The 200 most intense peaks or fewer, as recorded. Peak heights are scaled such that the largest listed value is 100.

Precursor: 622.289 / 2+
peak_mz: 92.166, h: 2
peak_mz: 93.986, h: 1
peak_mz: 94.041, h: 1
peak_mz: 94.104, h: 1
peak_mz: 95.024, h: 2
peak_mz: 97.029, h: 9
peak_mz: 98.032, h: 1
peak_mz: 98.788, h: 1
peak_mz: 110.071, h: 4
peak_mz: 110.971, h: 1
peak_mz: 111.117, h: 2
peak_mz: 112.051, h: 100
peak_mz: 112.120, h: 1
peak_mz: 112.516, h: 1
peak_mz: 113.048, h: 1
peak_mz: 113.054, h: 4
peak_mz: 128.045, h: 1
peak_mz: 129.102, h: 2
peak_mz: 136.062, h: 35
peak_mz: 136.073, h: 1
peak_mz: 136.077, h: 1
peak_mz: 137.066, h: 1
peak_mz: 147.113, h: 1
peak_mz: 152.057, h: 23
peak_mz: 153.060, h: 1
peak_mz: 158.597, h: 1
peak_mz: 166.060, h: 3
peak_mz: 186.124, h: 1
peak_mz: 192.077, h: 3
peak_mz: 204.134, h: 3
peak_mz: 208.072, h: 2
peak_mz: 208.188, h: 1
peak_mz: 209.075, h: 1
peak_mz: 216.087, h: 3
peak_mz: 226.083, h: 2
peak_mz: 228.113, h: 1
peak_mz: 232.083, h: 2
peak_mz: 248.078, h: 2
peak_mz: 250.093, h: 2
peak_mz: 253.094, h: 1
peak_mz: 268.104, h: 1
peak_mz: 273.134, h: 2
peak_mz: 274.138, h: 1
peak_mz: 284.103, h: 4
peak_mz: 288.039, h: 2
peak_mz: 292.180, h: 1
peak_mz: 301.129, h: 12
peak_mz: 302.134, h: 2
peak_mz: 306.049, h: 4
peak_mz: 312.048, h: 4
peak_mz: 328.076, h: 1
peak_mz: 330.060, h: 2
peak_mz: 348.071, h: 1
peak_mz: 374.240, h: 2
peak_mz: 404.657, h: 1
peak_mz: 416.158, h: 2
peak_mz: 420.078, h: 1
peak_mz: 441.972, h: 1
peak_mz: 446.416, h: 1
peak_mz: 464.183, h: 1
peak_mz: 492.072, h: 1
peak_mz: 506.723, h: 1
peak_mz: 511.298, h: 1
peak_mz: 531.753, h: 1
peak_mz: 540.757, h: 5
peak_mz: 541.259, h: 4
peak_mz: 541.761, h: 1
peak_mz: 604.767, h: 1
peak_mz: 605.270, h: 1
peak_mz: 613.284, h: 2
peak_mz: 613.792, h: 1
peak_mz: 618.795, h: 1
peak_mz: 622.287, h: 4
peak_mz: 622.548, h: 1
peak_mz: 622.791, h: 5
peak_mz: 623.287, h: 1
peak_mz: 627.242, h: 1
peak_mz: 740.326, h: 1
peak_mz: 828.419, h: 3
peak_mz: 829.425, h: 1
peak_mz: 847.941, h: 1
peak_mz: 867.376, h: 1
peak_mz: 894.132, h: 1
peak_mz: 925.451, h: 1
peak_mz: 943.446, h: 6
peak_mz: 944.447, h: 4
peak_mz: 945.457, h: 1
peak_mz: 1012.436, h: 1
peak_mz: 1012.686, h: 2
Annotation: immonium H = 110.071 | y1-H2O = 129.102 | immonium Y = 136.077 | y1 = 147.113 | y2-H2O = 186.124 | y2 = 204.134 | a2 = 273.134 | a2 iso1 = 274.138 | b2 = 301.129 | b2 iso1 = 302.134 | y4 = 374.240 | b3 = 416.158 | b8(2+) = 464.183 | y5 = 511.298 | y10-H2O(2+) = 531.753 | y10(2+) = 540.757 | y10(2+) iso1 = 541.259 | y10(2+) iso2 = 541.761 | precursor-H2O(2+) = 613.284 | precursor(2+) = 622.287 | precursor(2+) iso1 = 622.791 | precursor(2+) iso2 = 623.287 | y8 = 828.419 | y8 iso1 = 829.425 | y9 = 943.446 | y9 iso1 = 944.447 | y9 iso2 = 945.457
Best candidate: YHDTSEHGLGK, probability 0.99
Mods: none
Chemical formula: C53H78N16O19
Calculated mass: 1242.5629 Da
Share of listed intensity explained: 23%
Protein: Porin (CCNA_02741, A0A0H3CBE4)
Organism: Caulobacter vibrioides
Order taken from the database: T4-E6

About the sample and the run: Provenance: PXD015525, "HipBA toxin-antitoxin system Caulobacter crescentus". Sample source (organism): Caulobacter vibrioides NA1000. Recorded for this sample: strain: NA1000; material: cells; genotype: wild type; time: exponential phase; medium: PYE; extract: SCX fraction, IMAC phosphopeptide enrichment. Digestion enzyme: trypsin. Which instrument and fragmentation? Q Exactive and HCD.